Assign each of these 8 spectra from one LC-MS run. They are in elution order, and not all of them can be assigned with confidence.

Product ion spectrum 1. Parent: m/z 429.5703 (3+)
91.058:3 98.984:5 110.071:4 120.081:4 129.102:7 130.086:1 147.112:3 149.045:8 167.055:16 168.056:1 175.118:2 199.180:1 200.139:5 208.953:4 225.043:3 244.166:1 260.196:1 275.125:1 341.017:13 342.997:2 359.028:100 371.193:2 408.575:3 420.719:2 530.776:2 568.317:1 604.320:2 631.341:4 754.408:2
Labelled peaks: immonium H 110.071, immonium F 120.081, y1-H2O 129.102, y1-NH3 130.086, y1 147.112, b6++ 371.193, b5 604.320
Best hit: SRNVFHIASQK
Chance of being right: 90%
Backbone bonds with an ion: 3 of 10; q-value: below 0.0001

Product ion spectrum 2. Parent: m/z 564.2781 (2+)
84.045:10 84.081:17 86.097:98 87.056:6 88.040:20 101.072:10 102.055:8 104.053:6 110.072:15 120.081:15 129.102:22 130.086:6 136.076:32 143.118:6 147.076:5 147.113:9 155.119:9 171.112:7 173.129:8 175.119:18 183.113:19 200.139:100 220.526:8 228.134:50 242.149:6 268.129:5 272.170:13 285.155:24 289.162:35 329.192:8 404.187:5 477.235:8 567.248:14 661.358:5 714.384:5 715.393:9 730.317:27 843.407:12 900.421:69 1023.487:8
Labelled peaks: immonium L/I 86.097, a1 87.056, immonium D 88.040, immonium Y 136.076, internal LG-CO 143.118, internal LG 171.112, y1 175.119, a2 200.139, b2 228.134, b3-NH3 268.129, b3 285.155, y2 289.162, y3 404.187, y4 567.248, y5 730.317, y6 843.407, y7 900.421
Best hit: NLGLYYDNR
Chance of being right: 99%
Backbone bonds with an ion: 7 of 8; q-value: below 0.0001

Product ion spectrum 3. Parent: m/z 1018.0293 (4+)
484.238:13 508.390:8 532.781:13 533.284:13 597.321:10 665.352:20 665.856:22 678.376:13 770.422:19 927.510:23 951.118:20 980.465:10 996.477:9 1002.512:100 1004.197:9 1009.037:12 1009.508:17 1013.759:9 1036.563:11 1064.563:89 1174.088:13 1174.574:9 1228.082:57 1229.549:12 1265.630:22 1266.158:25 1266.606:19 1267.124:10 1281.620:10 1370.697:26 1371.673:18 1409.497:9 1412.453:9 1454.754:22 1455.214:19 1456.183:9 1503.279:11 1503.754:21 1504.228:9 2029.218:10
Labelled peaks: b9++ 532.781, b9++ 13C 533.284, b12++ 665.352, b12++ 13C 665.856, b14++ 770.422, b8 927.510, y30+++ 1002.512, precursor-NH3++++ 1013.759, a9 1036.563, b9 1064.563, y25++ 1265.630, y12 1281.620, y27++ 1370.697, y29++ 1454.754, y30++ 1503.279
Best hit: ARDIITAWHPPAPLPSPGTTAPRPSSIPAPAEAEAWSPR
Chance of being right: 60%

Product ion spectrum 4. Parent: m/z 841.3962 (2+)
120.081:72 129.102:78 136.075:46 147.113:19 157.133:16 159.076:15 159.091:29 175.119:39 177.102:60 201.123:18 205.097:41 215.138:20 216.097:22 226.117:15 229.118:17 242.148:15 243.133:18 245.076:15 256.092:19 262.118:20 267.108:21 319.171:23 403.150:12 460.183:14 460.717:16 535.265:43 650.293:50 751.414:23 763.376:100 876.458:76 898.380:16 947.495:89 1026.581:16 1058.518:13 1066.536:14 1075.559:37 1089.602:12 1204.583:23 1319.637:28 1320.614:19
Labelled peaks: immonium F 120.081, internal GT 159.076, y1 175.119, a2 177.102, internal ID-CO 201.123, b2 205.097, internal ID 229.118, internal DE 245.076, b3 262.118, y3 319.171, b5-H2O 460.183, y5 535.265, y6 650.293, y7 763.376, y8 876.458, y9 947.495, y10-NH3 1058.518, y10 1075.559, y11 1204.583, y12 1319.637
Best hit: GFGTDEQAIIDCLGSR
Chance of being right: 99%
Backbone bonds with an ion: 12 of 15; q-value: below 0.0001

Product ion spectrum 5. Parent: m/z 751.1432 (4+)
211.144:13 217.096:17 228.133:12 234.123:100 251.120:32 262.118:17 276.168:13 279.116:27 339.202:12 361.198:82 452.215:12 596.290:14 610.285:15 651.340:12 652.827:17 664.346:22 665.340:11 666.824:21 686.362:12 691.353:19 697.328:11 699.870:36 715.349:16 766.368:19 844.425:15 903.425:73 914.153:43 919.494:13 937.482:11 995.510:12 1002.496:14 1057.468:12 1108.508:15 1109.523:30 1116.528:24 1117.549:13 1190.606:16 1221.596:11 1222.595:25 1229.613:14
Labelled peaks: internal PL 211.144, internal LN 228.133, a2 234.123, b2 262.118, internal PLQ 339.202, y2 361.198, y7++ 452.215, y5 691.353, y7 903.425, y24+++ 914.153, y8 1002.496, y9 1116.528, y10 1229.613
Best hit: NFPLQFGREVLASEAILNVPDKSDWR
Chance of being right: 90%
Backbone bonds with an ion: 7 of 25; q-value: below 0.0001

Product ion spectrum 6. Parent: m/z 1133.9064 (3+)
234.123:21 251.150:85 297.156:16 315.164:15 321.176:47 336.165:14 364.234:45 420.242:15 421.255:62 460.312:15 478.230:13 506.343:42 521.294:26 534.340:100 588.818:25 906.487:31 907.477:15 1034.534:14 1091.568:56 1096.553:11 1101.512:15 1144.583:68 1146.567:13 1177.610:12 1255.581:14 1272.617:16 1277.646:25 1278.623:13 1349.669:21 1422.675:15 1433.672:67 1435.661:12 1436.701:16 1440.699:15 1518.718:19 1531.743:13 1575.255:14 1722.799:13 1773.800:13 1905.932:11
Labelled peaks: b2 251.150, b3 364.234, b4 421.255, y4 460.312, a5 506.343, b5 534.340, y11 1144.583
Best hit: LHLGIPEAVFVEDVDSFMKQPGNETADTVLK
Chance of being right: 60%

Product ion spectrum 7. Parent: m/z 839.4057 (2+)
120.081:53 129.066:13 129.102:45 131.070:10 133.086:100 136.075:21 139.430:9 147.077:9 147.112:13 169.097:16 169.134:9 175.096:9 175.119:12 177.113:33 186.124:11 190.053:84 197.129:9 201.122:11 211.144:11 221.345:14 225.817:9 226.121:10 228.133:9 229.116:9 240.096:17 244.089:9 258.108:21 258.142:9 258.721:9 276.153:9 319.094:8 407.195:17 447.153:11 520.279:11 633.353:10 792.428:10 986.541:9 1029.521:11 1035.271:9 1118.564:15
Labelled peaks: y1-H2O 129.102, y1 147.112, b1 190.053, y2-H2O 258.142, y2 276.153, b2 319.094, y3 407.195, b3 447.153, y4 520.279, y5 633.353, y9 1118.564
Best hit: (ac)-M(ox)EQLNELELLMEK
Chance of being right: 99%
Backbone bonds with an ion: 9 of 12; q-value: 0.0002

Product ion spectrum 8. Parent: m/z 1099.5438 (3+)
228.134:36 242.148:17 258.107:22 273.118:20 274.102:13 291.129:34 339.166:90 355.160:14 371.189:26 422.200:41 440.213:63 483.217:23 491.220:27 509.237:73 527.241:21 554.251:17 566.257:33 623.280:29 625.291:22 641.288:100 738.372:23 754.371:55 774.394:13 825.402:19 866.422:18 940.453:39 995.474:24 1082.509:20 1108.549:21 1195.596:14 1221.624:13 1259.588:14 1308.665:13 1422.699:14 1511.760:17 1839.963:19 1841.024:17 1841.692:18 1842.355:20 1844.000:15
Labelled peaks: internal VQ 228.134, internal QL 242.148, internal EQ 258.107, y3-H2O 273.118, y3-NH3 274.102, y3 291.129, b3 339.166, internal PEQ 355.160, internal IQE 371.189, b4-H2O 422.200, b4 440.213, internal PEQQ 483.217, b5-H2O 509.237, b5 527.241, b6-H2O 566.257, b7-H2O 623.280, internal PEQQAA 625.291, b7 641.288, b8 754.371, y7 774.394, b9 940.453, y14 1511.760, y17 1839.963
Best hit: (pyro)-QVQTSGGLWTECIAQLSPEQQAAIQELLNSA
Chance of being right: 90%
Backbone bonds with an ion: 10 of 30; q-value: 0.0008

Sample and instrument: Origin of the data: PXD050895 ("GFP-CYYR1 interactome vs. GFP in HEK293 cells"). The specimen is from Homo sapiens. Sample details: strain: HEK293; material: cell lysate; extract: GFP-Trap affinity pull-down. Digestion of the proteins employed trypsin. Run on Q Exactive HF-X, fragmented with HCD.